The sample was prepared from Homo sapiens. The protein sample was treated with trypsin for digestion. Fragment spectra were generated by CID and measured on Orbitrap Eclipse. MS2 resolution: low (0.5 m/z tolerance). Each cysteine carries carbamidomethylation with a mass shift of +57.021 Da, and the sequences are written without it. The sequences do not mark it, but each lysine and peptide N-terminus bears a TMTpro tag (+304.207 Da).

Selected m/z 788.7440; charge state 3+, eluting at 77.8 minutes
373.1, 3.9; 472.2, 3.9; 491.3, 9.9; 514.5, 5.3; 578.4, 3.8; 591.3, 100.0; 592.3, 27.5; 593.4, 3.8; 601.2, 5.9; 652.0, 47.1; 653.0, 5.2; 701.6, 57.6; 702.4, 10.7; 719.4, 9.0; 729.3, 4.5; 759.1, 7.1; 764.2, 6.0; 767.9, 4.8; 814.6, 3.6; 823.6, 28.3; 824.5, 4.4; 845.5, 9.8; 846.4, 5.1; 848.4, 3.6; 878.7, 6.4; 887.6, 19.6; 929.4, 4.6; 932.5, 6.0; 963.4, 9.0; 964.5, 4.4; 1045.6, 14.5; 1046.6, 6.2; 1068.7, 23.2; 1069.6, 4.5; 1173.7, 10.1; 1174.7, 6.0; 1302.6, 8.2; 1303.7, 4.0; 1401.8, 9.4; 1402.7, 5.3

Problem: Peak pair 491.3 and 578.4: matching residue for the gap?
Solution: That is a gap of 87.1, so it matches serine (S) (residue mass 87.0).

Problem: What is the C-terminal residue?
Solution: That is leucine or isoleucine (L/I).

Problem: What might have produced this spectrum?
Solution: WSGPLSLQEVDEQPQHPL
ID confidence: 99%

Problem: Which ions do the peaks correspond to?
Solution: b1 = 491.3; b2 = 578.4; y5 = 591.3; y5 13C = 592.3; b9^2 = 652.0; b10^2 = 701.6; y6 = 719.4; b11^2 = 759.1; b12-18^2 = 814.6; b12^2 = 823.6; b5 = 845.5; b5 13C = 846.4; y7 = 848.4; b13-18^2 = 878.7; b13^2 = 887.6; b6 = 932.5; y8 = 963.4; y8 13C = 964.5; b7 = 1045.6; b7 13C = 1046.6; b16^2 = 1068.7; b8 = 1173.7; b8 13C = 1174.7; b9 or y11-17 = 1302.6; b10 = 1401.8; b10 13C = 1402.7

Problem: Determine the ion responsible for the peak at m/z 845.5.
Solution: m/z 845.5 is labelled b5, which refers to the first 5 residues (WSGPL), charge 1+.